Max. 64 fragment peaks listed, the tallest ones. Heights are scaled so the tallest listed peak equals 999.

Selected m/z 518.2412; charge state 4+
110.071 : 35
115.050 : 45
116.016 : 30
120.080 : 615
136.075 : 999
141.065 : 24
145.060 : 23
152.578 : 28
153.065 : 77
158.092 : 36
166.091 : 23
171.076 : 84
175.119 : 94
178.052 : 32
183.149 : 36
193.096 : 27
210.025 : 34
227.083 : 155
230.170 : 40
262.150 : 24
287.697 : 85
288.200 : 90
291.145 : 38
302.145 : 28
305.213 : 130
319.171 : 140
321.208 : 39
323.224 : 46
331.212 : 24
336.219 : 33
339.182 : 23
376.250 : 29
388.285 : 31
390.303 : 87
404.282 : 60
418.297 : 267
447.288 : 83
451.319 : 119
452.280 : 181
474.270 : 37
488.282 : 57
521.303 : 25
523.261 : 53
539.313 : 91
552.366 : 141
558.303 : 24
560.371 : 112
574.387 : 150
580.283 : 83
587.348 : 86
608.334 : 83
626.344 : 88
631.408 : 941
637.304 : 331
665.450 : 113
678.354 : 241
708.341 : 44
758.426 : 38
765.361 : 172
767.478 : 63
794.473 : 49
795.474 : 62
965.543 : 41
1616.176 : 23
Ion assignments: 175.119: y1 | 262.150: y2 | 319.171: y3 | 523.261: y5 | 580.283: y6 | 637.304: y7 | 708.341: y8 | 765.361: y9 | 452.280: b1 | 539.313: b2 | 626.344: b3 | 158.092: y1-NH3 | 302.145: y3-NH3 | 521.303: b2-H2O | 608.334: b3-H2O | 120.080: immonium F | 305.213: cleaved tag
Potential peptides:
  [TMTpro]-FSSC[Carbamidomethyl]GGGGGSFGAGGGFGSR | very high, 99%
Molecular formula: C81[13C]7H129N25[15N]2O29S | Calculated mass: 2068.9346 Da | Precursor error: +0.5 ppm | Share of listed intensity explained: 31% | Cleavages seen: 11 of 19 | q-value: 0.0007 | Order not shown by the fragments: C4-F11, G16-F17

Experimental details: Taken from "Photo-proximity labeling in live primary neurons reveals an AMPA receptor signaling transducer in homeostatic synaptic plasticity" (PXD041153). This one is from Rattus norvegicus. Experimental condition: material: primary neurons. The digesting enzyme was trypsin. Tandem mass spectra were obtained on Orbitrap Exploris 480. Fragment m/z values are singly charged equivalents where a charge could be assigned, and as recorded otherwise.